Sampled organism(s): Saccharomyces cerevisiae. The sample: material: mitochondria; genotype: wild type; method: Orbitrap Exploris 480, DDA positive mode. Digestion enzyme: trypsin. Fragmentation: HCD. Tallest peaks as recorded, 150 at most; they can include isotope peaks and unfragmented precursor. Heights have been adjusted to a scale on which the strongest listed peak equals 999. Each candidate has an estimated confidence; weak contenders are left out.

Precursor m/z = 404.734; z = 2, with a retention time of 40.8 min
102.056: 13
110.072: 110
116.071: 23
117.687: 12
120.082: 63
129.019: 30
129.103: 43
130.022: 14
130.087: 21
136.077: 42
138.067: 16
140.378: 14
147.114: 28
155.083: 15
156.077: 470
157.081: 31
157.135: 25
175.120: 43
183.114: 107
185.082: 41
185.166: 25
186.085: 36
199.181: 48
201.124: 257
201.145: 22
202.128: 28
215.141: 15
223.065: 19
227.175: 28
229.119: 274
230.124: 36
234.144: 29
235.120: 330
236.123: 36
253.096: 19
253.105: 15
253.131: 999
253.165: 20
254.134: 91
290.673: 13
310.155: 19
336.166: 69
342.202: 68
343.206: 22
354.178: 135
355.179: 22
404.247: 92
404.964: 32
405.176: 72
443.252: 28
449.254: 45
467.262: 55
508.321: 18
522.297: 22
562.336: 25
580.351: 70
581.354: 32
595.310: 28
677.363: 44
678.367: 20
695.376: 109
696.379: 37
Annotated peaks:
156.077 → y1
253.131 → y2
354.178 → y3
467.262 → y4
580.351 → y5
695.376 → y6
229.119 → b2
342.202 → b3
138.067 → y1-H2O
235.120 → y2-H2O
336.166 → y3-H2O
449.254 → y4-H2O
562.336 → y5-H2O
677.363 → y6-H2O
201.124 → a2
199.181 → internal-LL-CO
215.141 → internal-LT
227.175 → internal-LL
443.252 → internal-DLLT
110.072 → imm. H
157.081 → y1 iso1
202.128 → a2 iso1
230.124 → b2 iso1
236.123 → y2-H2O iso1
254.134 → y2 iso1
343.206 → b3 iso1
355.179 → y3 iso1
581.354 → y5 iso1
678.367 → y6-H2O iso1
696.379 → y6 iso1
What it could be: {"IDLLTPH": "very strong"}
Calculated monoisotopic mass: 807.4491 Da; Intensity explained: 78%; Cleavages seen: 6 of 6; Protein: Large ribosomal subunit protein bL19m (IMG1, P25626); Protein's organism: Saccharomyces cerevisiae; Residues whose order the peaks leave open: none